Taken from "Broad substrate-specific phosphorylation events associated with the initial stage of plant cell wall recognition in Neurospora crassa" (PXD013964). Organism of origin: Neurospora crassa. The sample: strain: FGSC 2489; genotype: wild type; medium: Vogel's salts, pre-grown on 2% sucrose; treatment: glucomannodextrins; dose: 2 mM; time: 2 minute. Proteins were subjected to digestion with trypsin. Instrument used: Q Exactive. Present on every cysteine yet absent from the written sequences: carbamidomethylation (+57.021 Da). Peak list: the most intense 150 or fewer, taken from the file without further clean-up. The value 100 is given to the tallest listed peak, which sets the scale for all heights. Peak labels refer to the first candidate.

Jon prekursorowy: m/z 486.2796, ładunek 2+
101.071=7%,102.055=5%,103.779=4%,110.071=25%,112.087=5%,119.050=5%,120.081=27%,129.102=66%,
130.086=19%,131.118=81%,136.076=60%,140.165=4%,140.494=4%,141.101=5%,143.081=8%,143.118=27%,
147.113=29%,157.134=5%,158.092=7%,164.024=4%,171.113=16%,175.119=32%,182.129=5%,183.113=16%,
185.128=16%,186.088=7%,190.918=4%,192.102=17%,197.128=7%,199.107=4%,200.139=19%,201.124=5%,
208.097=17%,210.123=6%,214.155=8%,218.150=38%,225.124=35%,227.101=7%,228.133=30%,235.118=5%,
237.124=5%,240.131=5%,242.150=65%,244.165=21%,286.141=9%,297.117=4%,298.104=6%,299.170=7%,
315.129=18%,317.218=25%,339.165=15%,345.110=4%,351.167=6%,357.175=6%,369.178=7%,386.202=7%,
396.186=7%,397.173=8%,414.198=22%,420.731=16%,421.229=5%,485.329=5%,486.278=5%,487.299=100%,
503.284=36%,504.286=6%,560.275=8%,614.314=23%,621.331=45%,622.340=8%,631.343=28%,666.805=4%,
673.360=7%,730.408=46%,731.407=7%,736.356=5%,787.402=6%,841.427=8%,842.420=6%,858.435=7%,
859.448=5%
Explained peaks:
m/z 101.071: imm(Q)
m/z 102.055: imm(E)
m/z 129.102: y1-H2O+
m/z 130.086: y1-NH3+
m/z 147.113: y1+
m/z 200.139: y2-H2O+
m/z 201.124: y2-NH3+
m/z 214.155: a2+
m/z 218.150: y2+
m/z 225.124: b2-NH3+
m/z 242.150: b2+
m/z 286.141: int GEV
m/z 297.117: int QGE-H2O
m/z 315.129: int QGE
m/z 317.218: y3+
m/z 357.175: int GEVA
m/z 414.198: int VQGE
m/z 420.731: y8-H2O++
m/z 421.229: y8-H2O++ iso1
m/z 486.278: prec++
m/z 503.284: y5+
m/z 504.286: y5+ iso1
m/z 614.314: y6-NH3+
m/z 631.343: y6+
m/z 730.408: y7+
m/z 731.407: y7+ iso1
Likeliest peptide: LQVQGEVAK (high)
Error: -0.1 ppm
Matched intensity: 42%
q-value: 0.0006
Source protein: Mitochondrial aspartate-glutamate transporter AGC1 (NCU01241, Q1K816)
Organism: Neurospora crassa